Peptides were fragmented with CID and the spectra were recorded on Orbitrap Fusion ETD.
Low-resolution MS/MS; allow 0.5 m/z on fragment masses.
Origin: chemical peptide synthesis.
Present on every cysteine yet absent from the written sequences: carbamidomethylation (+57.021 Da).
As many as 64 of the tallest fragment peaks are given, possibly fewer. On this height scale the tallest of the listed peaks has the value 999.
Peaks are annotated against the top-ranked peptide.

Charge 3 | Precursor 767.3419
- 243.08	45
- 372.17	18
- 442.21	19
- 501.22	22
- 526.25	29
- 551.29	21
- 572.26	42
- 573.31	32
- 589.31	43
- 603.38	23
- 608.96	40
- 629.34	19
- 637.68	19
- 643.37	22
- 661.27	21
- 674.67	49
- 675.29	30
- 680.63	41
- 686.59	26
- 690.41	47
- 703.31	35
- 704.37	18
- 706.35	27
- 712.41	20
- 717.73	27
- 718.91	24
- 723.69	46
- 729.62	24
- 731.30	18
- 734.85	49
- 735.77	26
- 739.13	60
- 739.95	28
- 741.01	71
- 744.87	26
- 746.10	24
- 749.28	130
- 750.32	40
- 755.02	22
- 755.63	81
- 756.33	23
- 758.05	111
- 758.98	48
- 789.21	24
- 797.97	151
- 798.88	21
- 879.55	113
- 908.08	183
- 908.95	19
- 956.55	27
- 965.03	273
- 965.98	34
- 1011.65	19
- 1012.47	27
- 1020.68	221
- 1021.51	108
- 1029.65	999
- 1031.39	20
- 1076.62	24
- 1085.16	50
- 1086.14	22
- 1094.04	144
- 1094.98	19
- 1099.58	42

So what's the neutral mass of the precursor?
M = (m/z − 1.00728) × 3 = 2299.004 Da.

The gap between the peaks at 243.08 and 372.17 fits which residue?
For a gap of 129.09, the match is glutamate (E), with residue mass 129.04.

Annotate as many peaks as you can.
y10++ 608.96
y11++ 690.41
y12++ 741.01
y13++ 797.97
y14++ 879.55
y15++ 908.08
y16++ 965.03
y17++ 1029.65
y18++ 1094.04
b2+ 243.08
b3+ 372.17
b6+ 706.35
y17-H2O++ 1020.68

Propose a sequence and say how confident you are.
IEENGYNTYASFNWQHNGR
Confidence in the match: very high, 99%